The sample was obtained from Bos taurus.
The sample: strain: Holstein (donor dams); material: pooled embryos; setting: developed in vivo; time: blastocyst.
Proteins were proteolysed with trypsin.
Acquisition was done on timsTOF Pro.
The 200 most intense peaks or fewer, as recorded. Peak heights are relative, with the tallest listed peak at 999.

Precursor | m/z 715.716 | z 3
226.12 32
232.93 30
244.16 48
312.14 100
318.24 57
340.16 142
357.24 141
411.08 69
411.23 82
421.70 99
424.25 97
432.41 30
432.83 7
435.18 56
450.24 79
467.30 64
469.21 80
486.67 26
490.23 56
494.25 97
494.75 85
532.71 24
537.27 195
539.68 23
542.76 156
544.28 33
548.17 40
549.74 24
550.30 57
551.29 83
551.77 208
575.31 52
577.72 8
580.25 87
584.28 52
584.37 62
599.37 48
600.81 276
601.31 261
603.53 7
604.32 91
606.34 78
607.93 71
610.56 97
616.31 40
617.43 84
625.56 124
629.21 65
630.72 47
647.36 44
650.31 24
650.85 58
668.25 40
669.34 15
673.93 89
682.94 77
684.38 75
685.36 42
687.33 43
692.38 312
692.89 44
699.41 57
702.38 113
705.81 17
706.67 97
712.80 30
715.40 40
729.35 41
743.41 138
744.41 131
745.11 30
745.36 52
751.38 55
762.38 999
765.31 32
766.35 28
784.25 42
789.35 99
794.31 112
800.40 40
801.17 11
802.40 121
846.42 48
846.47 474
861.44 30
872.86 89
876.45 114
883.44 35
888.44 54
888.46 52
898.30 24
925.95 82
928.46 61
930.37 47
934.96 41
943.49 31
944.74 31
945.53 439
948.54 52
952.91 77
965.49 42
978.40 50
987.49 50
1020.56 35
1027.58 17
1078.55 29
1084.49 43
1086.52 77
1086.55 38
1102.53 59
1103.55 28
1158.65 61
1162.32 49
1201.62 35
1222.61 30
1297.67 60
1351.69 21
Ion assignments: 244.16 -> y2 | 357.24 -> y3 | 584.37 -> y5 | 699.41 -> y6 | 846.47 -> y7 | 945.53 -> y8 | 1158.65 -> y10 | 692.38 -> y12²⁺ | 450.24 -> b4 | 537.27 -> b5 | 762.38 -> b7 | 987.49 -> b9 | 494.25 -> b9²⁺ | 600.81 -> b11²⁺ | 467.30 -> y4-H2O | 1027.58 -> y9-NH3 | 965.49 -> y17-NH3²⁺ | 616.31 -> b6-H2O | 745.36 -> b7-NH3 | 421.70 -> b8-NH3²⁺ | 1084.49 -> b10-NH3 | 542.76 -> b10-NH3²⁺ | 226.12 -> internal-PQ | 340.16 -> internal-PQN | 490.23 -> internal-FDVQ | 685.36 -> internal-PQNVVF | 494.75 -> b9²⁺ 13C | 601.31 -> b11²⁺ 13C | 692.89 -> y12²⁺ 13C
Hits:
1) VVNHSPQPQNVVFDVQIPK, 0.99
Molecular formula: C97H153N27O28; Calculated monoisotopic mass: 2144.1378 Da; Share of listed intensity explained: 47%; Bonds covered: 10 of 18; Protein match: Inter-alpha-trypsin inhibitor heavy chain 2 (ITIH2, A0AAA9RW75); Protein positions: 167-185; Protein's organism: Bos taurus; Stretches of unproven order: V1-H4, P6-Q7, P8-Q9, N10-V11, V15-Q16, P18-K19